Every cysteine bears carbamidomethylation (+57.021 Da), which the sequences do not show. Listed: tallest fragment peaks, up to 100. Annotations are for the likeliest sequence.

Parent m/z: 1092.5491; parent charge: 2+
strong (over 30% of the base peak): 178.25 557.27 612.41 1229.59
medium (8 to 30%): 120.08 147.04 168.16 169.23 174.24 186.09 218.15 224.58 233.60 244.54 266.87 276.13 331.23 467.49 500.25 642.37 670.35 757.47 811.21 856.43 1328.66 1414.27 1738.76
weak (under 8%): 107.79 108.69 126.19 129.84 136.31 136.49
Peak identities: 218.15 y2, 331.23 y3, 612.41 y6, 1229.59 y12, 1328.66 y13, 500.25 b4, 557.27 b5, 670.35 b6, 856.43 b7, 186.09 int(QG), 276.13 int(FQ), 120.08 Imm-F
Call: [Glu->pyro-Glu]-ELFQGLWVSDDNGEPALLAK (tentative, 40%)

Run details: The origin of the sample is Prevotella intermedia ATCC 25611 = DSM 20706. Recorded for this sample: strain: ATCC 25611. Protease used: trypsin. Mass spectrometer: Orbitrap Fusion Lumos.